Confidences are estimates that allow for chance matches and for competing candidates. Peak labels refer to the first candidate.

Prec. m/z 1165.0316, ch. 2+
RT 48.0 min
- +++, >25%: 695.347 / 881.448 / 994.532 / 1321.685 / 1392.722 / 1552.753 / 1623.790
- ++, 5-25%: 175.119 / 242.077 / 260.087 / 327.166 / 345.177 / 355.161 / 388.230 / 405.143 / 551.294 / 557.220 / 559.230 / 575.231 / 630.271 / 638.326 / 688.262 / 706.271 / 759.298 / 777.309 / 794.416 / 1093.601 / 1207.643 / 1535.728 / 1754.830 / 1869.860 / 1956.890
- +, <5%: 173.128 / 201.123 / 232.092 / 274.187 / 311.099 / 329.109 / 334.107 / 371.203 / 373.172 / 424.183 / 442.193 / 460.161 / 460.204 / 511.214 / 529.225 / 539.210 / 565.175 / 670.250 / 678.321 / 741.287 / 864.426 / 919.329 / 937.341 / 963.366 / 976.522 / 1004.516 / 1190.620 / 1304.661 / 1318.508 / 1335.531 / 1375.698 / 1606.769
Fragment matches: 175.119 -> y1, 274.187 -> y2, 388.230 -> y3, 551.294 -> y4, 638.326 -> y5, 695.347 -> y6, 794.416 -> y7, 881.448 -> y8, 994.532 -> y9, 1093.601 -> y10, 1207.643 -> y11, 1321.685 -> y12, 1392.722 -> y13, 1552.753 -> y14, 1623.790 -> y15, 1754.830 -> y16, 1869.860 -> y17, 1956.890 -> y18, 260.087 -> b3, 373.172 -> b4, 460.204 -> b5, 575.231 -> b6, 706.271 -> b7, 777.309 -> b8, 937.341 -> b9, 1335.531 -> b13, 371.203 -> y3-NH3, 678.321 -> y6-NH3, 864.426 -> y8-NH3, 976.522 -> y9-H2O, 1190.620 -> y11-NH3, 1304.661 -> y12-NH3, 1375.698 -> y13-NH3, 1535.728 -> y14-NH3, 1606.769 -> y15-NH3, 242.077 -> b3-H2O, 355.161 -> b4-H2O, 442.193 -> b5-H2O, 557.220 -> b6-H2O, 688.262 -> b7-H2O, 759.298 -> b8-H2O, 919.329 -> b9-H2O, 1318.508 -> b13-NH3, 232.092 -> a3, 345.177 -> a4, 173.128 -> int(SI-CO), 201.123 -> int(SI), 334.107 -> int(SDM), 405.143 -> int(SDMA), 460.161 -> int(C[+57.0215]ANN)
Putative peptide: N[+0.9840]GSISDMAC[+57.0215]ANNVISVGSYNVR
Estimated probability: 99%
PTMs: deamidation on N1 and carbamidomethylation on C9
Formula: C94H153N29O36S2
Error: +0.5 ppm
Backbone bonds with an ion: 19 of 21
Order not fixed by the main ion series: N1-S3

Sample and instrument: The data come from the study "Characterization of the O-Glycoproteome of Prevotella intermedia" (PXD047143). Biological source: Prevotella intermedia ATCC 25611 = DSM 20706. Conditions of this sample: strain: ATCC 25611. Digested with trypsin. Measurements were performed with Orbitrap Fusion Lumos as the instrument.